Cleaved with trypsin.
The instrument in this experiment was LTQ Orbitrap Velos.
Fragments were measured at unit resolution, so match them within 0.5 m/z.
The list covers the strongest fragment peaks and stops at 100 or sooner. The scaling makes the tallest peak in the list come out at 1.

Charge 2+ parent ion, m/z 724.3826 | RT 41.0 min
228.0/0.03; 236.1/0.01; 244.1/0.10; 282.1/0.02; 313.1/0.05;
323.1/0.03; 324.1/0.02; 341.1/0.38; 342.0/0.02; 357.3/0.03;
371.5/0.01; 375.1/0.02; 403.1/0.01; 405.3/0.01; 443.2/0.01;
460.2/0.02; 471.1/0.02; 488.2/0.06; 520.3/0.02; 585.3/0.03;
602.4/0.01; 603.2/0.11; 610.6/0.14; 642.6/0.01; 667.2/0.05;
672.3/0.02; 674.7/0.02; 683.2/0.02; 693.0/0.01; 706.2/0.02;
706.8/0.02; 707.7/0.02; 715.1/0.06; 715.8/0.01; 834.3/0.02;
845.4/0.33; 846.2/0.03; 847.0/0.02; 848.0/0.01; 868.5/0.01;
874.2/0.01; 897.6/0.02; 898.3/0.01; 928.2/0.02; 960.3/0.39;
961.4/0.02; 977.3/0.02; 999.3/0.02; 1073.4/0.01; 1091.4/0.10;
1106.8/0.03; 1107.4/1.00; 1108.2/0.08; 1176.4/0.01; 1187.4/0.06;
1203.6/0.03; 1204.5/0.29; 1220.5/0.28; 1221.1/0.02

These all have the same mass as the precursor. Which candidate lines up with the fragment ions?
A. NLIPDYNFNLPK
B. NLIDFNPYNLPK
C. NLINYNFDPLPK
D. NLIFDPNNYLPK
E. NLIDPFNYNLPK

(D)
Matching b and y ions: 12 for A, 14 for B, 10 for C, 17 for D and 13 for E.

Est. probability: 99%
Assigned peaks: {"244.1": "y2+ +PK", "357.3": "y3+ +L", "375.1": "y6++ +NNY", "845.4": "y7+ +P", "960.3": "y8+ +D", "1107.4": "y9+ +F", "1220.5": "y10+ +I", "610.6": "y10++", "667.2": "y11++ +L", "228.0": "b2+ +NL", "341.1": "b3+ +I", "488.2": "b4+ +F", "603.2": "b5+ +D", "1091.4": "b9+", "1204.5": "b10+ +L", "1203.6": "y10-NH3+", "323.1": "b3-H2O+", "471.1": "b4-NH3+", "585.3": "b5-H2O+", "1187.4": "b10-NH3+", "313.1": "a3+", "672.3": "a6+", "846.2": "y7+ isotope", "961.4": "y8+ isotope", "1108.2": "y9+ isotope"}